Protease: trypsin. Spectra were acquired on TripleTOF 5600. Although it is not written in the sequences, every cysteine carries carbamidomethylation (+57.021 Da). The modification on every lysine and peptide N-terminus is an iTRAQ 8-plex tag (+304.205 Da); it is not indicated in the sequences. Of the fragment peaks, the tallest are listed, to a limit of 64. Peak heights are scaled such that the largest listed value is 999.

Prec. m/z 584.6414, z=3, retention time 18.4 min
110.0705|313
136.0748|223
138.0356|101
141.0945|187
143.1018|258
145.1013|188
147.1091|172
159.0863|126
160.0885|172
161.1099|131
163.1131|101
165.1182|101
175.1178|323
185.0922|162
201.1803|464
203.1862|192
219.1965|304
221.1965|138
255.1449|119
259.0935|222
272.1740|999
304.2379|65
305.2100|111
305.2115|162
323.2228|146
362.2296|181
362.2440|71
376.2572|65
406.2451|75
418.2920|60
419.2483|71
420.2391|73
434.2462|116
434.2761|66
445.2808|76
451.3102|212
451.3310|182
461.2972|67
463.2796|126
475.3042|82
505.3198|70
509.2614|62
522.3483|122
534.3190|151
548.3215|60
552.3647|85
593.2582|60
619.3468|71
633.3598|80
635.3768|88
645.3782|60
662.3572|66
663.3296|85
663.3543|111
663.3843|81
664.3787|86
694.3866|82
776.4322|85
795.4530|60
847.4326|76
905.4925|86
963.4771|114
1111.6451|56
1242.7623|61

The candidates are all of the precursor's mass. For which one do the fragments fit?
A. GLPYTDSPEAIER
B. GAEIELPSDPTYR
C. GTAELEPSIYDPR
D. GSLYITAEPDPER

C.

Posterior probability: 99%
Ion assignments: 136.0748 immonium Y, 175.1178 y(1), 255.1449 y(2)-17, 272.1740 y(2), 305.2115 whole tag, 362.2296 b(1), 463.2796 b(2), 534.3190 b(3), 663.3543 b(4), 776.4322 b(5), 847.4326 y(7), 905.4925 b(6)